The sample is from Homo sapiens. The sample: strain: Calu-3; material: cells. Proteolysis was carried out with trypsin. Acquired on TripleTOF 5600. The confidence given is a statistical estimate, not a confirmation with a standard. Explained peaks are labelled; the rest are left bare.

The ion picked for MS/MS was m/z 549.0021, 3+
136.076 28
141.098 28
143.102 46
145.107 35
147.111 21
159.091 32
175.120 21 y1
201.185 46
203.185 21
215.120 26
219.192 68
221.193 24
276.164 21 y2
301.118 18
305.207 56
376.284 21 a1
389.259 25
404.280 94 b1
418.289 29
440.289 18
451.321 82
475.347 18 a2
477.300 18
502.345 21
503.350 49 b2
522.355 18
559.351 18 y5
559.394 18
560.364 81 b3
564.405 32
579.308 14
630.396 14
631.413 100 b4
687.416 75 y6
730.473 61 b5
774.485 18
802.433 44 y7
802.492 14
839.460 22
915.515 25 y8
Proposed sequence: [iTRAQ8plex]-VVGAVIDQGLITR, 0.99
PTMs: an iTRAQ 8-plex tag on the N-terminus | Elemental formula: C66[13C]7H129N20[15N]O21 | Calculated monoisotopic mass: 1643.9877 Da | Error: -2.0 ppm | Backbone bonds with an ion: 10 of 12 | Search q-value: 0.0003 | From protein: Uncharacterized protein C11orf98 (C11orf98, E9PRG8) | Protein's organism: Homo sapiens | Neutral mass: 1643.984 Da | Order not fixed by the main ion series: G9-I11